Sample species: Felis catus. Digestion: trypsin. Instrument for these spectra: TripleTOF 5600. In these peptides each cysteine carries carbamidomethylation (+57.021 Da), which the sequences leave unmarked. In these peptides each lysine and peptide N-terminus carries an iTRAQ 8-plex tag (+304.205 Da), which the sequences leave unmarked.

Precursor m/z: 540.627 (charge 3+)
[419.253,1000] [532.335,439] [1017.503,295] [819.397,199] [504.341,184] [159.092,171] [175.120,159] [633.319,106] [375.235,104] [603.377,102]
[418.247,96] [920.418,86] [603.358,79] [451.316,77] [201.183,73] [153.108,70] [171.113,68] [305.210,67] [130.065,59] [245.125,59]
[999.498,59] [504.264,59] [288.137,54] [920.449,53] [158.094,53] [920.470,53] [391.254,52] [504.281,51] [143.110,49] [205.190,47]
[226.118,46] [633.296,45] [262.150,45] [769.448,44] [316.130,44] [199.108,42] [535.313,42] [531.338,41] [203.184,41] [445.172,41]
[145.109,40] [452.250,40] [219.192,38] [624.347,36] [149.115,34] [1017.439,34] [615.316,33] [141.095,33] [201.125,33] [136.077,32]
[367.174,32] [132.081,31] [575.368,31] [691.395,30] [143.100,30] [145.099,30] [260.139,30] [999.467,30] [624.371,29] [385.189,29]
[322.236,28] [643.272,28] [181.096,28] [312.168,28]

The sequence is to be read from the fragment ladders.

The precursor's neutral mass is 1618.859 Da, given m/z 540.627 and charge 3+.

y series from the C-terminal end, starting value H2O + H+ (19.018):
y1 175.120: +156.102 = R
y2 262.150: +87.030 = S
y3 375.235: +113.085 = L/I
y4 504.281: +129.046 = E
y5 633.319: +129.038 = E
y6 819.397: +186.078 = W
y7 920.449: +101.052 = T
y8 1017.503: +97.054 = P
Final y -> MH+: 602.36 = unidentified residues

The b ladder begins at 1.007 (a proton) and is read from the N-terminus:
b1 419.253: +418.246 = N with the terminal +304.21
b2 532.335: +113.082 = L/I
b3 603.377: +71.042 = A

This spectrum was matched to NLAPTWEELSR, which has a computed mass of 1618.862 Da. These steps cannot tell L from I.

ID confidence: 99%
Fragment matches: {"419.253": "b1+", "532.335": "b2+", "1017.503": "y8+", "819.397": "y6+", "504.341": "a2+", "159.092": "W immonium", "175.120": "y1+", "633.319": "y5+", "375.235": "y3+", "603.377": "b3+", "171.113": "int PT-CO", "245.125": "y2-NH3+", "999.498": "y8-H2O+", "288.137": "int TW", "920.449": "y7+", "158.094": "y1-NH3+", "391.254": "a1+", "504.281": "y4+", "262.150": "y2+", "316.130": "int WE", "199.108": "int PT", "445.172": "int WEE", "615.316": "y5-H2O+", "201.125": "int LS", "367.174": "int PTW-H2O", "260.139": "int TW-CO", "385.189": "int PTW", "643.272": "int PTWEE", "181.096": "int PT-H2O"}